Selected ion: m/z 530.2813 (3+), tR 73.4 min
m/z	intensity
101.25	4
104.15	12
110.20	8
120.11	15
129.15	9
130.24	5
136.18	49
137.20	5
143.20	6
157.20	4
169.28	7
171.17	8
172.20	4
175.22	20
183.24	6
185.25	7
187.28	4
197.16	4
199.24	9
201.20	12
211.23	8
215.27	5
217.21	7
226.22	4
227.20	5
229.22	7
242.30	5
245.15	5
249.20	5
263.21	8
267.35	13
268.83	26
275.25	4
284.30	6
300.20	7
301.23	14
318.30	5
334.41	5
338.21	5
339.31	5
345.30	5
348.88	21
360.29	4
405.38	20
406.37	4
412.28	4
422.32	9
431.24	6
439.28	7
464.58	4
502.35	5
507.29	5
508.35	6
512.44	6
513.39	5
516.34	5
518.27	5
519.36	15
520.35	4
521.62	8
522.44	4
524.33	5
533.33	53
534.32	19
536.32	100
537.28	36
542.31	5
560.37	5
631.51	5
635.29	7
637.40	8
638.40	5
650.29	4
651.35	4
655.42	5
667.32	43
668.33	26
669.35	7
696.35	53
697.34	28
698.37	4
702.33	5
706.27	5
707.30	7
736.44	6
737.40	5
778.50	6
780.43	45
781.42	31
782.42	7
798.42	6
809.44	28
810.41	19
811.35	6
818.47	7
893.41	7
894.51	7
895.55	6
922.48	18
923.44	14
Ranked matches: {"HGPLQYLLMPTYR": "almost certain"}
Modified residues: none
Calculated mass: 1587.8232 Da
Precursor error: -0.7 ppm
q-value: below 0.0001
Order not fixed by the main ion series: H1-Q5
Interpreted peaks: 175.22 = y1+; 338.21 = y2+; 439.28 = y3+; 536.32 = y4+; 268.83 = y4++; 667.32 = y5+; 780.43 = y6+; 893.41 = y7+; 533.33 = b5+; 267.35 = b5++; 696.35 = b6+; 348.88 = b6++; 809.44 = b7+; 922.48 = b8+; 422.32 = y3-NH3+; 405.38 = b7++ or b4+; 104.15 = immonium M; 136.18 = immonium Y; 534.32 = b5+ M+1; 537.28 = y4+ M+1; 697.34 = b6+ M+1; 810.41 = b7+ M+1

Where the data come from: organism=Salmonella phage SPN3US. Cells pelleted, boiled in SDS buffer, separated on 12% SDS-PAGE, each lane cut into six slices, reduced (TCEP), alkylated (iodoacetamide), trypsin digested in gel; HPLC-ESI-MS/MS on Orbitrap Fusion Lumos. Protease for the digest: trypsin. Note that the instrument was Orbitrap Fusion Lumos. Low-resolution MS/MS; allow 0.5 m/z on fragment masses.